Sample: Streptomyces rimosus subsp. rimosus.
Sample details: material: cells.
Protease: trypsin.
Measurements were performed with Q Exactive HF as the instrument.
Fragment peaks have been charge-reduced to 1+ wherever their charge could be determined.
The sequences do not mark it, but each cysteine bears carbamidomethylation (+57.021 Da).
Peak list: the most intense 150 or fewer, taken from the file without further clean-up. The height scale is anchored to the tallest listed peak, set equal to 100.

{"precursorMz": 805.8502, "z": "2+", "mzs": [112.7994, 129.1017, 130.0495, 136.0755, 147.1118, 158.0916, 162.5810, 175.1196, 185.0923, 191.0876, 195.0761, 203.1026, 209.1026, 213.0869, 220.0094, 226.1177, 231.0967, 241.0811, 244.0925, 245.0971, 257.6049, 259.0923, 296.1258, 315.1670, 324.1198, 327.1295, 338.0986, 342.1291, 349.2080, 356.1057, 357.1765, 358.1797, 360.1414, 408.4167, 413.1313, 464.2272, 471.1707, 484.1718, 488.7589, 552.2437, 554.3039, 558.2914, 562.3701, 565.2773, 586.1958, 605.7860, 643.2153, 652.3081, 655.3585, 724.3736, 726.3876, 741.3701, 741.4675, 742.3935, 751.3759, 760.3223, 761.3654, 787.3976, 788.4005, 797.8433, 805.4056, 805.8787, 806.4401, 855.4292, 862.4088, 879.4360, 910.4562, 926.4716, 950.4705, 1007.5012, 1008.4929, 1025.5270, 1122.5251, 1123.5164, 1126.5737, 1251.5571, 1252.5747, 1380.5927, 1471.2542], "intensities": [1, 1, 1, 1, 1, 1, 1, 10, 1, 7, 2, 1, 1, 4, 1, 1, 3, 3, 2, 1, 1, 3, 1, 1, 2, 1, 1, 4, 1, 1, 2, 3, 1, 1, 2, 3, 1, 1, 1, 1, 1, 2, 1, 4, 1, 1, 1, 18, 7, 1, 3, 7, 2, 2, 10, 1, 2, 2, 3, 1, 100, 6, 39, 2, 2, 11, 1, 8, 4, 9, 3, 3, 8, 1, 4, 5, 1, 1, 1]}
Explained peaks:
- 158.0916: y1-NH3
- 175.1196: y1
- 203.1026: a2
- 213.0869: b2-H2O
- 231.0967: b2
- 241.0811: internal EE-H2O
- 244.0925: internal DGA
- 245.0971: internal DGA isotope
- 259.0923: internal EE
- 315.1670: internal QVS
- 342.1291: b3-H2O
- 360.1414: b3
- 464.2272: y4
- 471.1707: b4-H2O
- 565.2773: y5
- 586.1958: b5-H2O
- 643.2153: b6-H2O
- 652.3081: y6
- 751.3759: y7
- 862.4088: y8-NH3
- 879.4360: y8
- 950.4705: y9
- 1007.5012: y10
- 1122.5251: y11
- 1251.5571: y12
- 1380.5927: y13
Likeliest peptide: ETEEDGAQVSTGTMR 0.99
Modifications: none
Calculated mass: 1609.6890 Da
Precursor error: -1.9 ppm
Explained intensity: 32%
Protein: GlmZ(SRNA)-inactivating NTPase (SRIMR7_31400, A0ABY3ZE02)
Protein positions: 23-37